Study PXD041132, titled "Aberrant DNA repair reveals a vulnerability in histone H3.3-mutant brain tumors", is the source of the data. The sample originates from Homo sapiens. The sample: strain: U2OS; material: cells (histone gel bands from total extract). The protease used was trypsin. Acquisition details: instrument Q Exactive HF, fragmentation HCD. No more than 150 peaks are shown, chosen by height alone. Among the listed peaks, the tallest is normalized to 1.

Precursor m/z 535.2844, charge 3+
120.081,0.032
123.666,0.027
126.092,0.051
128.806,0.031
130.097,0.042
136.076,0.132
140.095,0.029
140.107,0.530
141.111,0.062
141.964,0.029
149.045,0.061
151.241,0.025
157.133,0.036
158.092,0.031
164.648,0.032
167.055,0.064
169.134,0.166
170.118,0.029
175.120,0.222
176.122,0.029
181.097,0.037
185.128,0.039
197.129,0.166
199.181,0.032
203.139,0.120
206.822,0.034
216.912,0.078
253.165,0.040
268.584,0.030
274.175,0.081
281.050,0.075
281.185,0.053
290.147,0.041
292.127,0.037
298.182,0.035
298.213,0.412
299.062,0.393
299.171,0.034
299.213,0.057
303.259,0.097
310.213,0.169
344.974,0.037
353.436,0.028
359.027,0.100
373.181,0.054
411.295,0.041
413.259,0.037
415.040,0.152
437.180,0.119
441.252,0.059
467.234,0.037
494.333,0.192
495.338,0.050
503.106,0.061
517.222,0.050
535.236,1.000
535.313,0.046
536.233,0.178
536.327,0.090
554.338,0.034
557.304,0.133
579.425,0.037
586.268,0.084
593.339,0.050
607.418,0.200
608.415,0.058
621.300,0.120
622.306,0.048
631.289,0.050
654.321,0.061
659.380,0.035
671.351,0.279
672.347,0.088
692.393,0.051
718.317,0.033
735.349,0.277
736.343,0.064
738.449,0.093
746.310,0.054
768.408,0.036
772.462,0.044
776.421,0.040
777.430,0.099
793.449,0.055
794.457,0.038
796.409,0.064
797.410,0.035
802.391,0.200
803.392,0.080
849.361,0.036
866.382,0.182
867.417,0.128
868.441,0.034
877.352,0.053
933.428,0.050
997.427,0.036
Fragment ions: {"175.12": "y1", "290.15": "y2", "437.18": "y3", "621.30": "y4", "735.35": "y5", "866.38": "y6", "997.43": "y7", "298.21": "b2", "494.33": "b4", "607.42": "b5", "738.45": "b6", "158.09": "y1-NH3", "373.18": "y3-CH4SO", "557.30": "y4-CH4SO", "671.35": "y5-CH4SO", "718.32": "y5-NH3", "802.39": "y6-CH4SO", "849.36": "y6-NH3", "933.43": "y7-CH4SO", "281.19": "b2-NH3", "579.43": "a5", "310.21": "PVL internal", "441.25": "PVLM internal", "176.12": "y1 13C", "495.34": "b4 13C", "622.31": "y4 13C", "803.39": "y6-CH4SO 13C"}
Match: IK[+56.0262]PVLMMNK[+56.0262]M[+15.9949]DR, favoured, 70%
Precursor neutral mass: 1602.831 Da